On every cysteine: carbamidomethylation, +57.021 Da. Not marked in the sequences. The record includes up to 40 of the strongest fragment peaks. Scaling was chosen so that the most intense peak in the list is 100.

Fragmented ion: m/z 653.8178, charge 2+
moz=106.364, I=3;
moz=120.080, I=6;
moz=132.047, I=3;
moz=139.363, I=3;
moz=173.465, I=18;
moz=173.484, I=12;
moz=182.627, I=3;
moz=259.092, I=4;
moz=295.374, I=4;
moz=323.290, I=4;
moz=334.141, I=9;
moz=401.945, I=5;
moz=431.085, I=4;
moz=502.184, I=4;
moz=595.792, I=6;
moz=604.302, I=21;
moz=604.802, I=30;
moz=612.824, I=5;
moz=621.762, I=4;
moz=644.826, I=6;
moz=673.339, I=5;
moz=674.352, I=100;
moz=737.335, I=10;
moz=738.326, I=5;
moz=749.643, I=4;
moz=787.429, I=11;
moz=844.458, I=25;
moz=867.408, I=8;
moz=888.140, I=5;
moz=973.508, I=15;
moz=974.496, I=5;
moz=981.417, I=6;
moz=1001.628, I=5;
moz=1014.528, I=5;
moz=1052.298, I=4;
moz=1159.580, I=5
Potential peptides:
* FGEEGLPTDSVR [fairly high]
Intensity explained: 50%
Bond coverage: 5 of 11
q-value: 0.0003
Source protein: Glutamate synthase [NADH] (glt1, B6K5S8)
Protein's organism: Schizosaccharomyces japonicus
What each peak is: 674.352 -> y6; 787.429 -> y7; 844.458 -> y8; 973.508 -> y9; 1159.580 -> y11; 334.141 -> b3; 502.184 -> b5-H2O; 644.826 -> p-H2O 2+; 259.092 -> EE internal; 120.080 -> F immonium

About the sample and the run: Source organism: Schizosaccharomyces japonicus. Conditions of this sample: material: vegetative cells; genotype: Pab2-TurboID fusion; treatment: bait: Pab2-TurboID proximity labeling; extract: streptavidin enrichment of biotinylated proteins. The enzyme used for digestion was trypsin. Data were collected with HCD fragmentation on Orbitrap Fusion.